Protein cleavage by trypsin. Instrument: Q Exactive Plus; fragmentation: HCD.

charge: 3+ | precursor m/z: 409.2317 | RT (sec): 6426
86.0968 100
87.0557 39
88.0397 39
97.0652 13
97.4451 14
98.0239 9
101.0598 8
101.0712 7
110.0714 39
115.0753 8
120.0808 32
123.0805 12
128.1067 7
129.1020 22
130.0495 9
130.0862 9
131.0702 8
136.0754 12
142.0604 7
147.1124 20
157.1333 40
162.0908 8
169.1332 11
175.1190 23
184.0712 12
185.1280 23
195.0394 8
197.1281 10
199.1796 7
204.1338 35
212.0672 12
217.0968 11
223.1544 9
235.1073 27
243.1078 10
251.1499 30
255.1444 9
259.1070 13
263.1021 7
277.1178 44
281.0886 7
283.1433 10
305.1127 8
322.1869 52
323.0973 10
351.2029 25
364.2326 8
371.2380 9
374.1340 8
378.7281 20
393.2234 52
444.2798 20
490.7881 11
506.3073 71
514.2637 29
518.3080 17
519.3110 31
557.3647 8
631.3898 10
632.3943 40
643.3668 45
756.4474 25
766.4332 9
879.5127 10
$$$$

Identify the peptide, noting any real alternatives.
NNQLLHLAFR [99%]

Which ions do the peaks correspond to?
86.10 L/I immonium | 87.06 a1 | 101.07 Q immonium | 110.07 H immonium | 120.08 F immonium | 157.13 internal-LA-CO | 175.12 y1 | 185.13 internal-LA | 212.07 b2-NH3 | 223.15 internal-LH-CO | 243.11 internal-NQ | 251.15 internal-LH | 322.19 y2 | 364.23 internal-LLH | 378.73 y6^2 | 393.22 y3 | 490.79 y8-NH3^2 | 506.31 y4 | 643.37 y5 | 756.45 y6

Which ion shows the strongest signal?
m/z 86.0968 represents L/I immonium, namely the immonium ion of leucine or isoleucine.